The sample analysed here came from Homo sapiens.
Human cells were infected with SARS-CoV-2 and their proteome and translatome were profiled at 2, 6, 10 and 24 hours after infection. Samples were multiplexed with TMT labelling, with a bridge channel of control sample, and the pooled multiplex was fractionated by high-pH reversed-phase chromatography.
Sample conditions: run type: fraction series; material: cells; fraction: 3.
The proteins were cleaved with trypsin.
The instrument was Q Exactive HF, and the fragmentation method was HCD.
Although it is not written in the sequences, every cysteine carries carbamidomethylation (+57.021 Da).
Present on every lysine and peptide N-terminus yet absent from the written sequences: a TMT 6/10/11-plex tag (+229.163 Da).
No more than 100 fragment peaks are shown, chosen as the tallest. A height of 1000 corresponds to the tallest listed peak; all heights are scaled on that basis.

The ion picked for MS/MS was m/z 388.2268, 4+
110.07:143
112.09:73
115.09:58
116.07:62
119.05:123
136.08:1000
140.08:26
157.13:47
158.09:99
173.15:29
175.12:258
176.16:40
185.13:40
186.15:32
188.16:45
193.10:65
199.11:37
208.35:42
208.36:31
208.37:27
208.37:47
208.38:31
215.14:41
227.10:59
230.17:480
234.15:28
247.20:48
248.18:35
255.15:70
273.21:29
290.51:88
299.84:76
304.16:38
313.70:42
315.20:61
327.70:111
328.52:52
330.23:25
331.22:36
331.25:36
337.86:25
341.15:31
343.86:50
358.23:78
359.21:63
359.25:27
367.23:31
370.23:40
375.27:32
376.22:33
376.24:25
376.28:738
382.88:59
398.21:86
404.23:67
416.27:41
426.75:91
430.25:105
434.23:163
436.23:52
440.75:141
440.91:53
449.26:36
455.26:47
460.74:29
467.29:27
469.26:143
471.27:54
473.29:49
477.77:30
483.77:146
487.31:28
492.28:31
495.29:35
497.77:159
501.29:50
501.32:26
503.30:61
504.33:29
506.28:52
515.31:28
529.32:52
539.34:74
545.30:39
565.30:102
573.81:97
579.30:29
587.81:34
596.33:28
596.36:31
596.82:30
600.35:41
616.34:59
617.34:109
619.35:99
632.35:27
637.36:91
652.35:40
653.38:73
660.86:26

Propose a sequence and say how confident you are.
ERRPEGGYK (0.98)

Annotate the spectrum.
m/z 376.28: y1 +K
m/z 539.34: y2 +Y
m/z 596.36: y3 +G
m/z 653.38: y4 +G
m/z 359.21: b1 +E
m/z 515.31: b2 +R
m/z 449.26: b5++ +RPE
m/z 299.84: b5+++
m/z 477.77: b6++ +G
m/z 506.28: b7++ +G
m/z 337.86: b7+++
m/z 587.81: b8++ +Y
m/z 359.25: y1-NH3
m/z 327.70: b3-NH3++
m/z 376.22: b4-NH3++
m/z 440.75: b5-NH3++
m/z 469.26: b6-NH3++
m/z 497.77: b7-NH3++
m/z 579.30: b8-NH3++
m/z 331.22: a1
m/z 341.15: internal-PEGG
m/z 112.09: R-NH3 immonium
m/z 136.08: Y immonium
m/z 230.17: cleaved tag

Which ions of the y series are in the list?
y1, y2, y3 and y4.

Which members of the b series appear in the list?
b1, b2, b5, b6, b7 and b8.

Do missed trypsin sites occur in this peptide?
The peptide has 1, after R2.

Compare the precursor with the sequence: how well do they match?
Against the calculated m/z of 388.2267, the error is +0.2 ppm.